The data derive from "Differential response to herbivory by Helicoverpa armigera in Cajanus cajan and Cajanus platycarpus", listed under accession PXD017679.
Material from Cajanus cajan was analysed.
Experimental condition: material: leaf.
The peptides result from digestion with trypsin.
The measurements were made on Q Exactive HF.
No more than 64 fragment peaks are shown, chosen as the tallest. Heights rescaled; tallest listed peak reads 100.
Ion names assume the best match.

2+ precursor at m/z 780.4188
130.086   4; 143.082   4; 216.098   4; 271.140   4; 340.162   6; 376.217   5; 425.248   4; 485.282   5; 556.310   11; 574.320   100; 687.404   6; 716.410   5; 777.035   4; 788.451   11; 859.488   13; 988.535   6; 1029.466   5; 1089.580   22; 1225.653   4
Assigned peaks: y(3) = 376.217, y(5) = 574.320, y(6) = 687.404, y(7) = 788.451, y(8) = 859.488, y(9) = 988.535, y(10) = 1089.580, b(2) = 143.082, b(3) = 271.140, y(1)-17 = 130.086, y(5)-18 = 556.310, b(4)-18 = 340.162, internal QS = 216.098
Leading candidate: AAQSLTEATIPTTQK (99%)
Elemental formula: C66H114N18O25; Precursor mass error: +1.8 ppm; Share of listed intensity explained: 88%; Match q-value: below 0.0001; Protein match: poly(A)-specific ribonuclease (KK1_006576, A0A151U3P4); Measured neutral mass: 1558.823 Da; Residues the ladder does not order: S4-L5, P11-T12, T13-K15